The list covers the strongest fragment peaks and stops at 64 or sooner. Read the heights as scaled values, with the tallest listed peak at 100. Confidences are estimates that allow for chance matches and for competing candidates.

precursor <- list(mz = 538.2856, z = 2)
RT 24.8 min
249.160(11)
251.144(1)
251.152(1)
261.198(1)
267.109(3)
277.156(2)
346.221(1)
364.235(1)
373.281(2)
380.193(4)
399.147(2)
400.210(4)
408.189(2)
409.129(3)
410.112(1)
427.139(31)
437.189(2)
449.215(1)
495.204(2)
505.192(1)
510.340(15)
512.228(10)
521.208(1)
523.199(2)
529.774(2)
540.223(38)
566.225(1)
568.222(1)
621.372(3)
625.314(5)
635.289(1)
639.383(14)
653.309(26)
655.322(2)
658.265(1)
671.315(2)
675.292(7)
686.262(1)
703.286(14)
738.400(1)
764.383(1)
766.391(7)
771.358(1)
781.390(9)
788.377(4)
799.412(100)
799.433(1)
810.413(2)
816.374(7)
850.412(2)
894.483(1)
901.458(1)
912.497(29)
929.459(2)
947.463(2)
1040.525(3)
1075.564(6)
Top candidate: YIC[Carbamidomethyl]EHILK [99%]
Chemical formula: C49H78N12O13S
Theoretical neutral mass: 1074.5532 Da
Precursor mass error: +3.2 ppm
Intensity explained: 79%
Cleavages seen: 7 of 7
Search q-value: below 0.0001
Neutral mass: 1074.557 Da
Order taken from the database: none
Identified fragments: a2 (249.160); internal HI (251.152); internal EH (267.109); b2 (277.156); internal HIL (364.235); y3 (373.281); internal EHI (380.193); y6(2+) (400.210); internal C[Carbamidomethyl]EH-H2O (409.129); internal C[Carbamidomethyl]EH (427.139); b3 (437.189); y4 (510.340); p-NH3(2+) (529.774); internal IC[Carbamidomethyl]EH (540.223); b4 (566.225); y5-H2O (621.372); y5 (639.383); a5 (675.292); b5 (703.286); y6-H2O (781.390); a6 (788.377); y6 (799.412); b6 (816.374); y7-H2O (894.483); a7 (901.458); y7 (912.497); b7 (929.459); p (1075.564)

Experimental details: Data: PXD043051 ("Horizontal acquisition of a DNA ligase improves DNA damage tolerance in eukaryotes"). The sample derives from Adineta vaga. The proteins were cleaved with trypsin. Spectra were acquired on timsTOF Pro.